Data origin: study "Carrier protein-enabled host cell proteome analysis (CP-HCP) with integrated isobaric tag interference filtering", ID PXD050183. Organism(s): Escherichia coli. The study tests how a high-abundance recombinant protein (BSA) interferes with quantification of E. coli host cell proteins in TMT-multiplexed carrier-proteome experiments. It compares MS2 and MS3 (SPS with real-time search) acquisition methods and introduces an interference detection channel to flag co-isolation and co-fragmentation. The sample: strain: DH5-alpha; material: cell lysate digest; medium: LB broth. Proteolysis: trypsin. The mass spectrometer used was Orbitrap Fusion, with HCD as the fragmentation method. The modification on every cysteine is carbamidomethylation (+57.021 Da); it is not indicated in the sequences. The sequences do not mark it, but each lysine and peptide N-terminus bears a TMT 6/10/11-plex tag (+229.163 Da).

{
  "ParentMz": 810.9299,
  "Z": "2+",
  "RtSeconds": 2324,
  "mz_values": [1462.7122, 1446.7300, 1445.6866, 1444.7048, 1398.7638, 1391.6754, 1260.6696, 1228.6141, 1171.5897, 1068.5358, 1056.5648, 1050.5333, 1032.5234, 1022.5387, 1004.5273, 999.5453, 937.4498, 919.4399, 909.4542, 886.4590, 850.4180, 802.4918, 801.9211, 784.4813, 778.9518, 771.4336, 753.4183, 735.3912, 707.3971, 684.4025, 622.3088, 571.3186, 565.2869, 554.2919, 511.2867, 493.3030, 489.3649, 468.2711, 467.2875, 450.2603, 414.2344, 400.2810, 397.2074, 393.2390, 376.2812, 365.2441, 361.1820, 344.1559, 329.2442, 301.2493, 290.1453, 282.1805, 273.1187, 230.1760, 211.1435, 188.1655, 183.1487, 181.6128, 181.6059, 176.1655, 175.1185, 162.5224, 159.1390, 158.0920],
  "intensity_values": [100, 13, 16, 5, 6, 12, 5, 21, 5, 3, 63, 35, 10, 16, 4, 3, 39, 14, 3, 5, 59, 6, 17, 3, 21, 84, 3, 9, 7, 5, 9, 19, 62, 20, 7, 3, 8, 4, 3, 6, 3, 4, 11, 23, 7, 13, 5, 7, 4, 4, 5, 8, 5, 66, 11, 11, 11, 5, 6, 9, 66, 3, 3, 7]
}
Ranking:
  YGDGLDSLPLADR - high, 99%
Chemical formula: C68[13C]4H114N17[15N]O24
Mass error: +5.8 ppm
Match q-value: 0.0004
From protein: Aconitate hydratase A (acnA, P25516)
Observed mass: 1619.845 Da
Termini: one end was not made by the enzyme
Order not fixed by the main ion series: P9-L10
Assignments: 158.0920 [y1-NH3] | 175.1185 [y1] | 183.1487 [internal LP-CO] | 211.1435 [internal LP] | 273.1187 [y2-NH3] | 282.1805 [internal PLA] | 290.1453 [y2] | 344.1559 [y3-NH3] | 361.1820 [y3] | 365.2441 [a1] | 393.2390 [b1] | 397.2074 [internal PLAD] | 450.2603 [b2] | 554.2919 [y5-NH3] | 565.2869 [b3] | 571.3186 [y5] | 622.3088 [b4] | 684.4025 [y6] | 735.3912 [b5] | 753.4183 [y7-H2O] | 771.4336 [y7] | 801.9211 [prec-H2O 2+] | 850.4180 [b6] | 886.4590 [y8] | 909.4542 [a7] | 919.4399 [b7-H2O] | 937.4498 [b7] | 999.5453 [y9] | 1022.5387 [a8] | 1032.5234 [b8-H2O] | 1050.5333 [b8] | 1056.5648 [y10] | 1171.5897 [y11] | 1228.6141 [y12] | 1260.6696 [b10] | 1446.7300 [b12]